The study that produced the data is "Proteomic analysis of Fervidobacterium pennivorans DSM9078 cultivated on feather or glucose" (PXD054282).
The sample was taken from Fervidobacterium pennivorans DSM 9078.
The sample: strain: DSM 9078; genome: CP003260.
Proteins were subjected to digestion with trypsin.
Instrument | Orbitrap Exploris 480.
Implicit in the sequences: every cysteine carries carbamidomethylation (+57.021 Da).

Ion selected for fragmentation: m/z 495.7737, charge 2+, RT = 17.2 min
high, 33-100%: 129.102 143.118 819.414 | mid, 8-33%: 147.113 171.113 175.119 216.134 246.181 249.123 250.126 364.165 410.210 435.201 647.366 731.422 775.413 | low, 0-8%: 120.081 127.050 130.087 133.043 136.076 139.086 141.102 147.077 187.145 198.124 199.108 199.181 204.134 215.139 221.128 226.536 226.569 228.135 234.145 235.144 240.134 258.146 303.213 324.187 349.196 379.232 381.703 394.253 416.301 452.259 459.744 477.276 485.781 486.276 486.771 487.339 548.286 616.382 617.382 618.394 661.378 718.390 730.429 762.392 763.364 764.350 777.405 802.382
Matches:
- SKGGLIACGK (0.99)
Calculated mass: 989.5328 Da
Error: +0.0 ppm
Cleavages seen: 8 of 9
Observed mass: 989.533 Da
Residues whose order the peaks leave open: G4-L5
Assigned peaks: 129.102 [y1-H2O], 775.413 [y8], 147.113 [y1], 216.134 [b2], 435.201 [y4], 364.165 [y3], 130.087 [y1-NH3], 204.134 [y2], 452.259 [y9++], 718.390 [y7], 228.135 [internal-GGL], 548.286 [y5], 198.124 [b2-H2O], 486.771 [precursor-H2O++], 199.108 [b2-NH3], 133.043 [C(cam) immonium]